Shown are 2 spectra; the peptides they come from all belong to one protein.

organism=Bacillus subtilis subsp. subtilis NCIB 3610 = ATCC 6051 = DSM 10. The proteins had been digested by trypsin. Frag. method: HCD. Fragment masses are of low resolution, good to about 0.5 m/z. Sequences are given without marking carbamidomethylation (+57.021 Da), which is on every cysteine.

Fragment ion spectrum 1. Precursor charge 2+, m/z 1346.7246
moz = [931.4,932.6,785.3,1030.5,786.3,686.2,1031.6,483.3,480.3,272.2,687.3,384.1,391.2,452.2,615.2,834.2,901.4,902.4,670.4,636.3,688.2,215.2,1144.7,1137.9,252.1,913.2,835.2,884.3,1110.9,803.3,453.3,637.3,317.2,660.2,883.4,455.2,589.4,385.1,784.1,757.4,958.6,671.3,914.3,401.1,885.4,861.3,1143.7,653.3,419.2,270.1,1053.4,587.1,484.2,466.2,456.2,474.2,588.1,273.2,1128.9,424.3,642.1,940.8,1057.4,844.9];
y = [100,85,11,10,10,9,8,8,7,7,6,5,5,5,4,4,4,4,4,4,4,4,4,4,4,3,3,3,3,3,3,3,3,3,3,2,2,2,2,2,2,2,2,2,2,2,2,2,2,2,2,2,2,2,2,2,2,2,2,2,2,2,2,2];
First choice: TIGFPTANVGLNNSYIVPPTGVYAVK
P(correct): 0.99
Competing matches: none close
Peak annotations: 215.2 b2, 272.2 b3, 317.2 y3, 391.2 a4, 401.1 b4-H2O, 480.3 y4, 589.4 a6, 636.3 y6, 660.2 a7, 670.4 b7-H2O, 671.3 b7-H2O isotope, 785.3 b8-NH3, 883.4 b9-H2O, 884.3 b9-NH3, 885.4 b9-NH3 isotope, 901.4 b9, 931.4 y9, 958.6 b10, 1030.5 y10, 1031.6 y10 isotope, 1143.7 y11

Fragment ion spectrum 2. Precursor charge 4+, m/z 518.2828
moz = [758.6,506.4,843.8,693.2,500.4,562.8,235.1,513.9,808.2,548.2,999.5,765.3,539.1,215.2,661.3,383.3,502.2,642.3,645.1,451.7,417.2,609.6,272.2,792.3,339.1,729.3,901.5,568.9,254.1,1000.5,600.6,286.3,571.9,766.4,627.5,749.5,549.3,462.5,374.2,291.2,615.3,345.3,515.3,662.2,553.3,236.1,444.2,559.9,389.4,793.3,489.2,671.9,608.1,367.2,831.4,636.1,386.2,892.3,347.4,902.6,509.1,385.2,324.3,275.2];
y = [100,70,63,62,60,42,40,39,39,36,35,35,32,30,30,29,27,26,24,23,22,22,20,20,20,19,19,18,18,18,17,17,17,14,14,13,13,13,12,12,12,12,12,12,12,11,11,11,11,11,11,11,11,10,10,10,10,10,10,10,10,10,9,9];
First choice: GLTLAVMTFHPHPSHVLGR
P(correct): 0.99
Competing matches: none close
Peak annotations: 254.1 b3-H2O, 272.2 b3, 345.3 y3, 367.2 b4-H2O, 383.3 y7++, 385.2 b4, 444.2 y4, 500.4 y9++, 513.9 p-H2O++++, 539.1 y14+++, 562.8 y15+++, 568.9 y10++, 642.3 y11++, 671.9 y18+++, 693.2 y12++, 758.6 y13++, 765.3 y7, 766.4 y7 isotope, 808.2 y14++, 843.8 y15++, 999.5 y9, 1000.5 y9 isotope

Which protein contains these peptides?
Bifunctional riboflavin kinase/FMN adenylyltransferase (ribC, P54575).

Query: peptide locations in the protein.
GLTLAVMTFHPHPSHVLGR (49-67), TIGFPTANVGLNNSYIVPPTGVYAVK (205-230).

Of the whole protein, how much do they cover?
Covered: 45 of 316 residues = 14%.